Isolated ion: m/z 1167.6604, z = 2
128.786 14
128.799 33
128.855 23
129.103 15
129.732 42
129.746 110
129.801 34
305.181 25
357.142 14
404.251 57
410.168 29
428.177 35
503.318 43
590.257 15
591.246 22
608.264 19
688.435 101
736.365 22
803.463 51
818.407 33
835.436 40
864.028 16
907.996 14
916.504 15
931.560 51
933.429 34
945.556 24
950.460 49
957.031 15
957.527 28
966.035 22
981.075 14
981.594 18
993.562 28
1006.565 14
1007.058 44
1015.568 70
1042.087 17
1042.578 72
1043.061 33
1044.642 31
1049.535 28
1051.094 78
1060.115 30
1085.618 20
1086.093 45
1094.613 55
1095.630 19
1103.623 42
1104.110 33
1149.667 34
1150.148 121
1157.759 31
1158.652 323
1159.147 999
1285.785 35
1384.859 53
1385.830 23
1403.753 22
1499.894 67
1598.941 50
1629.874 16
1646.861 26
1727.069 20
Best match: QSGTAYKVDVQLLKDGKVVASK
Est. probability: 99%
Molecular formula: C103H176N28O33
Monoisotopic mass: 2333.2955 Da
Bonds covered: 18 of 21
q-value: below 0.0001
Source protein: S-layer protein (slp, Q6M088)
Organism: Methanococcus maripaludis
Observed mass: 2333.306 Da
Marked peaks: 305.181 (y3 +ASK), 404.251 (y4 +V), 503.318 (y5 +V), 688.435 (y7 +GK), 803.463 (y8 +D), 931.560 (y9 +K), 1044.642 (y10 +L), 1285.785 (y12 +QL), 1384.859 (y13 +V), 1499.894 (y14 +D), 1598.941 (y15 +V), 1727.069 (y16 +K), 864.028 (y16++), 945.556 (y17++ +Y), 981.075 (y18++ +A), 1060.115 (y20++ +GT), 1103.623 (y21++ +S), 608.264 (b6), 736.365 (b7 +K), 835.436 (b8 +V), 950.460 (b9 +D), 1049.535 (b10 +V), 1403.753 (b13 +QLL), 1646.861 (b15 +KD), 916.504 (b17++ +GK), 966.035 (b18++ +V), 1015.568 (b19++ +V), 1051.094 (b20++ +A), 1094.613 (b21++ +S), 129.103 (y1-H2O), 357.142 (b4-NH3), 428.177 (b5-NH3), 590.257 (b6-H2O), 591.246 (b6-NH3), 818.407 (b8-NH3), 933.429 (b9-NH3), 1629.874 (b15-NH3), 907.996 (b17-NH3++), 957.031 (b18-H2O++), 957.527 (b18-NH3++), 1006.565 (b19-H2O++), 1007.058 (b19-NH3++), 1042.087 (b20-H2O++), 1042.578 (b20-NH3++), 1085.618 (b21-H2O++), 1086.093 (b21-NH3++), 1158.652 (parent-H2O++), 1159.147 (parent-NH3++)

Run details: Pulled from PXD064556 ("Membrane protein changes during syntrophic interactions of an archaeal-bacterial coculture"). The study covers Nitratidesulfovibrio vulgaris str. Hildenborough and Methanococcus maripaludis S2. The sample: treatment: monoculture; material: whole cells; medium: CCMA medium, anaerobic, 37 °C; time: stationary phase. Proteins were cut into peptides with trypsin. Instrument used: Orbitrap Exploris 480. Fragmentation used: HCD.